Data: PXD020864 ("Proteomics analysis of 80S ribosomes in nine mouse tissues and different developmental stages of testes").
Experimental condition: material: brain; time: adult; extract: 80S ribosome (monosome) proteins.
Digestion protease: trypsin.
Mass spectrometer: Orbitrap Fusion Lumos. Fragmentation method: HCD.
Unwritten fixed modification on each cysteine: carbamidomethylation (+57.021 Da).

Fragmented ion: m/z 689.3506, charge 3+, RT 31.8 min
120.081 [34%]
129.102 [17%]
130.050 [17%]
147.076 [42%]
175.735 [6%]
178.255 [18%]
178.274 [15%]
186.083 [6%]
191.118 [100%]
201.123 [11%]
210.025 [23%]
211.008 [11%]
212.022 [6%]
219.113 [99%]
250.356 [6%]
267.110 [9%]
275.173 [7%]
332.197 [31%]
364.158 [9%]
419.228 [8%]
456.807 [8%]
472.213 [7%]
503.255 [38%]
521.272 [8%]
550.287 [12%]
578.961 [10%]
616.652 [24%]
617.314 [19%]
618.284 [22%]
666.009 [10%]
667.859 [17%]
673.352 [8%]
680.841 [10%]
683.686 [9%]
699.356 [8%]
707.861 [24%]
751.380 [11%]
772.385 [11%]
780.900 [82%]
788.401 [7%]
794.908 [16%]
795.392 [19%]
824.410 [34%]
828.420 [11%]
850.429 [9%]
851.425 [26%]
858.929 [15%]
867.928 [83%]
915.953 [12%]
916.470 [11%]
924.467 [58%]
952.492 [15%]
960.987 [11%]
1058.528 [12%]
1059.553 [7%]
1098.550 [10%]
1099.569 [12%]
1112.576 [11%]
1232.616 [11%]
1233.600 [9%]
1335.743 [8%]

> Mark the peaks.
ion	m/z
y1	147.076
y2	275.173
y5	503.255
y6	618.284
y8	828.420
y10	1098.550
y12 2+	667.859
y14 2+	780.900
y15 2+	824.410
y17 2+	924.467
y17 3+	616.652
b2	219.113
b3	332.197
b4	419.228
b16 2+	867.928
y1-NH3	130.050
y14-NH3 2+	772.385
y17-NH3 2+	915.953
b16-H2O 2+	858.929
a2	191.118
parent-NH3 3+	683.686
int LS	201.123
int EH	267.110
int PEH	364.158
imm F	120.081

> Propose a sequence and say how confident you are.
AFLSSPEHVNRPIN(+0.98)GNGKQ, good / AFLSSPEHVNRPINGN(+0.98)GKQ, speculative
The fragments leave the site open.